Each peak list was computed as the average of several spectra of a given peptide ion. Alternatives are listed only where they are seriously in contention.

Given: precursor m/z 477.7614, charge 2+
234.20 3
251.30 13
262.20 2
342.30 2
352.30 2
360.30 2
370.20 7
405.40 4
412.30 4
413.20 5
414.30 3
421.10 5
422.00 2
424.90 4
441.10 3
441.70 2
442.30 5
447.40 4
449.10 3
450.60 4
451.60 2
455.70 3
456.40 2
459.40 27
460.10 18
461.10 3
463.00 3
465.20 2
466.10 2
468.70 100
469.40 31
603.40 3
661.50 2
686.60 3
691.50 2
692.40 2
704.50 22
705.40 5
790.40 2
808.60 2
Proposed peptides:
  IHTATHFK [near certain, 99%]
Organism: Schizosaccharomyces pombe
Stretches of unproven order: I1-H2, A4-K8
Peak assignments:
234.20 3 n/a
251.30 13 b2+
262.20 2 n/a
342.30 2 n/a
352.30 2 n/a
360.30 2 n/a
370.20 7 n/a
405.40 4 b4-H2O+
412.30 4 n/a
413.20 5 n/a
414.30 3 n/a
421.10 5 n/a
422.00 2 n/a
424.90 4 n/a
441.10 3 n/a
441.70 2 n/a
442.30 5 n/a
447.40 4 n/a
449.10 3 n/a
450.60 4 n/a
451.60 2 n/a
455.70 3 n/a
456.40 2 n/a
459.40 27 n/a
460.10 18 n/a
461.10 3 n/a
463.00 3 n/a
465.20 2 n/a
466.10 2 n/a
468.70 100 parent-H2O++
469.40 31 n/a
603.40 3 y5+
661.50 2 n/a
686.60 3 y6-H2O+
691.50 2 n/a
692.40 2 n/a
704.50 22 y6+
705.40 5 y6+ isotope
790.40 2 n/a
808.60 2 n/a

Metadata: Species of origin: Schizosaccharomyces pombe. Fragmented by CID. Low-resolution MS/MS; allow 0.5 m/z on fragment masses.